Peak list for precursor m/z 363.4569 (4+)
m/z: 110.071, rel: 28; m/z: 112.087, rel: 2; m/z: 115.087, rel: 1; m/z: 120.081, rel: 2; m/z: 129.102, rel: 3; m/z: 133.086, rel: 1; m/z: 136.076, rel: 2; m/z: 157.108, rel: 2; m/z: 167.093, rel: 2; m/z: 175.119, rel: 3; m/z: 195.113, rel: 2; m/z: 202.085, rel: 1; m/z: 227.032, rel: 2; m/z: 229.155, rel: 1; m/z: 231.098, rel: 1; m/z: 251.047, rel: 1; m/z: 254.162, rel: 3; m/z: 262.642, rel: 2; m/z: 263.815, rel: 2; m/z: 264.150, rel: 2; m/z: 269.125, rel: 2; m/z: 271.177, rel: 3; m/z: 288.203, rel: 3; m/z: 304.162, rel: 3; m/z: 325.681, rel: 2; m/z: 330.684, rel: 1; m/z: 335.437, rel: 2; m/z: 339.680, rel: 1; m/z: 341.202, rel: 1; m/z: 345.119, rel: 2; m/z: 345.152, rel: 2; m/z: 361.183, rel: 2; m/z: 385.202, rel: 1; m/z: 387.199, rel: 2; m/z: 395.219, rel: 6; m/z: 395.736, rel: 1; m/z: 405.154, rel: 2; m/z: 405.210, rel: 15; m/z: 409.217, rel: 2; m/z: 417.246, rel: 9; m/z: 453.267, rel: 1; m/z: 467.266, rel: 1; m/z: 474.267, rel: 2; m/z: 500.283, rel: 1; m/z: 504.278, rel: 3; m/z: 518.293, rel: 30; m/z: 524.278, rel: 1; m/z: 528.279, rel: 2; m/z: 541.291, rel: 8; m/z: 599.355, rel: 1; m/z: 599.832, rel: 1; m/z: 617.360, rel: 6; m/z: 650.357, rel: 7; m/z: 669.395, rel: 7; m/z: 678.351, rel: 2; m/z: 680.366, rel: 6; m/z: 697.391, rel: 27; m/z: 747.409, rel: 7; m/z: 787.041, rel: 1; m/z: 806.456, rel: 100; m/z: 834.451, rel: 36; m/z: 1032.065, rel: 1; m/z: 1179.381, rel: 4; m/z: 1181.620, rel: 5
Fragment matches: 110.07 immonium H; 112.09 immonium R-NH3; 231.10 internal TE; 254.16 b2; 262.64 b4-NH3++; 271.18 y2-NH3; 288.20 y2; 385.20 b3; 387.20 internal TER; 409.22 b7-NH3++; 417.25 y3; 467.27 b8++; 500.28 y4-H2O; 518.29 y4; 524.28 b4-NH3; 541.29 internal PMRVG; 599.36 y5-H2O; 617.36 y5; 669.40 a6; 678.35 internal PMRVGH; 680.37 b6-NH3; 697.39 b6; 806.46 a7; 834.45 b7
Top candidate: RPMRVGHVTERL - 99%
Mods: none; Formula: C61H107N23O16S; Theoretical neutral mass: 1449.7987 Da; Error: -0.1 ppm; Bond coverage: 7 of 11; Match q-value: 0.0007

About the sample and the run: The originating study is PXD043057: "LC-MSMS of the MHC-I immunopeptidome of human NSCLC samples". The sample derives from Homo sapiens. Frozen tumor tissue homogenized in CHAPS lysis buffer; MHC I complexes immunoprecipitated with W6/32 antibody beads, acid-eluted, peptides desalted on C18 stage tips; label-free nanoLC-MS/MS (C18, positive mode) on Q Exactive HF or Orbitrap Exploris 480. Conditions of this sample: material: lung tumor tissue; clinical group: non-small cell lung carcinoma; extract: MHC class I immunoprecipitation (W6/32), eluted peptides. The spectra come from peptides that were not subjected to protease digestion.